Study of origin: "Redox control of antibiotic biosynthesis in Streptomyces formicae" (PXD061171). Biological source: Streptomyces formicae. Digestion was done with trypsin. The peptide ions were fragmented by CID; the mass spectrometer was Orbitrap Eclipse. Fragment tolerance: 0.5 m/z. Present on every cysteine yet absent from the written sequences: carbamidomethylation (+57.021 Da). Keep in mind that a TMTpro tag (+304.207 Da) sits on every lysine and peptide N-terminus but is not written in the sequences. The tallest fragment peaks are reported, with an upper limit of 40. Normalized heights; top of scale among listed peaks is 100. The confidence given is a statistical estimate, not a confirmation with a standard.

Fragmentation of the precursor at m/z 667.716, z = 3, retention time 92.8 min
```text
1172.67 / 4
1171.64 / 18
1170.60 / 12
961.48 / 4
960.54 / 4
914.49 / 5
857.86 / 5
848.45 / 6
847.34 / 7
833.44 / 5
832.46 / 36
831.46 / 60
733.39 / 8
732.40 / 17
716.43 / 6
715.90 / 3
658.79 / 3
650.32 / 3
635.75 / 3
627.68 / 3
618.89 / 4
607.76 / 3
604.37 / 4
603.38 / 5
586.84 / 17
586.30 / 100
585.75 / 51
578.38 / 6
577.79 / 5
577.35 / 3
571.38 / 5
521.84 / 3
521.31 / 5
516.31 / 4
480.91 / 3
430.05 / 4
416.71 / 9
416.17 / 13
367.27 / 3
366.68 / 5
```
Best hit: AVAEGVPIIDEPAFLR
Confidence: 0.90
Could also be: none
Molecular formula: C86[13C]7H150N20[15N]2O26 | Explained intensity: 56% | Protein match: DNA polymerase III epsilon subunit (KY5_2824, A0A291Q889) | Protein's organism: Streptomyces formicae | Measured neutral mass: 2000.126 Da
Marked peaks: [(586.30, "y10++"), (831.46, "b6"), (832.46, "b6 13C"), (732.40, "y6 or b5"), (416.17, "b6++"), (1170.60, "y10"), (847.34, "y7"), (521.31, "b8++"), (603.38, "y5"), (960.54, "y8"), (480.91, "y8++")]